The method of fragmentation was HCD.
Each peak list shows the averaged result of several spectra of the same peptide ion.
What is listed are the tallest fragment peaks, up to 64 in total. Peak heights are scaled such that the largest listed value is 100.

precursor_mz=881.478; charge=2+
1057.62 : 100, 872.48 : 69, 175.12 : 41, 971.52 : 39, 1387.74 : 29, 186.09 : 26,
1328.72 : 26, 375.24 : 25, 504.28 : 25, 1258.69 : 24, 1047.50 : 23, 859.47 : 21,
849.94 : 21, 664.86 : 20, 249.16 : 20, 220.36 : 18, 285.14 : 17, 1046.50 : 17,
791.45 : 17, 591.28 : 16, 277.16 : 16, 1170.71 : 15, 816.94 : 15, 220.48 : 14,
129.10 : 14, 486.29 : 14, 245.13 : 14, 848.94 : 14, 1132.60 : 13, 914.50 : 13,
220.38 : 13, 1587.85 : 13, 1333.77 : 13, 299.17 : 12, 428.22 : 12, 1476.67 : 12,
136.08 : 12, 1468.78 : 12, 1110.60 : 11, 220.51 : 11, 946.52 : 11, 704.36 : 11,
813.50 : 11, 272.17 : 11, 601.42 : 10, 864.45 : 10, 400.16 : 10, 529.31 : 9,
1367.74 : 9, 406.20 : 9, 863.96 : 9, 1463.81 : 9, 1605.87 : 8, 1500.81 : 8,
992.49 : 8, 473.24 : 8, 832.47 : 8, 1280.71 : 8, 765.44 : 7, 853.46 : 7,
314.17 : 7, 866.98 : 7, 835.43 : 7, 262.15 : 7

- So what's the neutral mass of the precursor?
  Neutral mass: 1760.941 Da; formula: (m/z − 1.00728) × 2.

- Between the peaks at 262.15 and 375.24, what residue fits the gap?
  Peak-to-peak difference 113.09; matches leucine or isoleucine (L/I), residue mass 113.08.

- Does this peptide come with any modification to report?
  No reportable modification.

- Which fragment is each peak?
  136.08 [Imm-Y]; 175.12 [y1]; 245.13 [y2-NH3]; 249.16 [a2]; 262.15 [y2]; 277.16 [b2]; 314.17 [internal LAE]; 375.24 [y3]; 504.28 [y4]; 704.36 [y6]; 791.45 [b7]; 872.48 [p-H2O^2+]; 914.50 [y8]; 971.52 [y9]; 1110.60 [y10-NH3]; 1258.69 [b12]; 1280.71 [y12-NH3]; 1367.74 [y13-NH3]; 1387.74 [b13]; 1468.78 [y14-NH3]; 1500.81 [b14]; 1587.85 [b15]

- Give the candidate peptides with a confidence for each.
  IYTSGLRGPLAEEISR (99%)